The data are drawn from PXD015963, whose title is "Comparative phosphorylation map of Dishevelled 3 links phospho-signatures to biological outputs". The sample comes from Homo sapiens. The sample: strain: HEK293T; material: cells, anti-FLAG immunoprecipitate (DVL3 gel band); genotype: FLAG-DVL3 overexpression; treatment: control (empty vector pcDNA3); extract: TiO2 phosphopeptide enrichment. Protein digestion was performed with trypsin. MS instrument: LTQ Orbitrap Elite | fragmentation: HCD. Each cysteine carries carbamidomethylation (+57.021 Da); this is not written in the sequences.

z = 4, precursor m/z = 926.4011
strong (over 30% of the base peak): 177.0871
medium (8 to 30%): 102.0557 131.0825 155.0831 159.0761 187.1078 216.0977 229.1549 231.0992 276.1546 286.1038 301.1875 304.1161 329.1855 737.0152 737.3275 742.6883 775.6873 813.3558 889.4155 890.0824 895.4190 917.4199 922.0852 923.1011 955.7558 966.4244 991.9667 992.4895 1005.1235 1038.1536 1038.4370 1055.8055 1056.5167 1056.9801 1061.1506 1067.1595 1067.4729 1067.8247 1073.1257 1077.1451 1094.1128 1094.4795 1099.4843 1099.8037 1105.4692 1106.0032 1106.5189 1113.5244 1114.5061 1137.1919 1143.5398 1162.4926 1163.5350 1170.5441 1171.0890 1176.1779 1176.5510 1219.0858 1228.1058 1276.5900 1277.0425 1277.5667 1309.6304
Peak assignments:
  177.0871 y2+
  1176.1779 b34+++
  159.0761 b2+
  216.0977 b3+
  301.1875 a4+
  1162.4926 b23++
  1105.4692 b22++
  1309.6304 b13+
  737.3275 b22+++
  276.1546 y3+
  286.1038 int(TDS-H2O)
  991.9667 b21-H3PO4++
  304.1161 int(TDS)
  102.0557 immonium E
  131.0825 a2+
  329.1855 b4+
Peptide call: TGGIGDSRPPSFHPHAGGGS(ph)QENLDNDTETDSLVSA
Confidence in the match: 0.80
Precursor neutral mass: 3701.575 Da